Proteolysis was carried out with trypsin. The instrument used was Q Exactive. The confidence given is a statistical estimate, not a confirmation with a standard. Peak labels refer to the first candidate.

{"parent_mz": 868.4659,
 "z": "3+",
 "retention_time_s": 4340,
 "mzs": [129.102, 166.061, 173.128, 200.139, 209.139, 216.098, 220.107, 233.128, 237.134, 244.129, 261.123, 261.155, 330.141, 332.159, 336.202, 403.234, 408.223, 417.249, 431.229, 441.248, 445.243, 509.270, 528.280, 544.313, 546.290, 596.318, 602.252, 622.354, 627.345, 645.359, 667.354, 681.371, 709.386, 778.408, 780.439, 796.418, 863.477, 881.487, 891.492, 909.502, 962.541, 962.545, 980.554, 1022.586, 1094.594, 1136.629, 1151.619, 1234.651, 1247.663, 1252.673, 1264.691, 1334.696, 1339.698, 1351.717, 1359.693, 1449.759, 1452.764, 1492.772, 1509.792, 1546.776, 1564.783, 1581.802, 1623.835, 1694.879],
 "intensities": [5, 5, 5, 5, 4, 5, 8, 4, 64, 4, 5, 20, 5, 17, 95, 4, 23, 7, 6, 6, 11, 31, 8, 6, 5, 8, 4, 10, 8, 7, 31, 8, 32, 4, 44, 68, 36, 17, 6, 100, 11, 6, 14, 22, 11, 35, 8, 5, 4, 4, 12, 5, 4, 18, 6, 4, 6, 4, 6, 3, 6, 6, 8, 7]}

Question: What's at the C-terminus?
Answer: Lysine, i.e. K.

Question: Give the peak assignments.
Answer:
129.102  y1-H2O
209.139  a2
216.098  int SQ
233.128  int PY-CO
237.134  b2
244.129  y2-NH3
261.123  int PY
261.155  y2
330.141  int SQN
332.159  int PYA
336.202  b3
408.223  y3
431.229  int VPYA
441.248  b8 2+
445.243  int PYAI
509.270  y4
546.290  int PYAIT
596.318  b5
622.354  y5
645.359  int PYAITV
667.354  b6
709.386  y6
778.408  y7-H2O
780.439  b7
796.418  y7
863.477  b8-H2O
881.487  b8
891.492  y8-H2O
909.502  y8
962.545  b9-H2O
980.554  b9
1022.586  y9
1094.594  b10
1136.629  y10
1151.619  b11
1234.651  b12-H2O
1247.663  y11-NH3
1252.673  b12
1264.691  y11
1334.696  y12-NH3
1339.698  b13
1351.717  y12
1452.764  y13
1492.772  y14-NH3
1509.792  y14
1564.783  b15-NH3
1581.802  b15
1623.835  y15
1694.879  b16

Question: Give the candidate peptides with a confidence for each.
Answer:
#1 VHVPYAITVNGTSQNILSSLTFNK (prob. 0.99)

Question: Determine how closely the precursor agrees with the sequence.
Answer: The error is +0.1 ppm relative to the theoretical m/z of 868.4658.

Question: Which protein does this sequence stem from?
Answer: MAP domain-containing protein (GZ130_12980, A0ABD6JJ91), residues 49 to 72 (other genes whose proteins hold it: 6).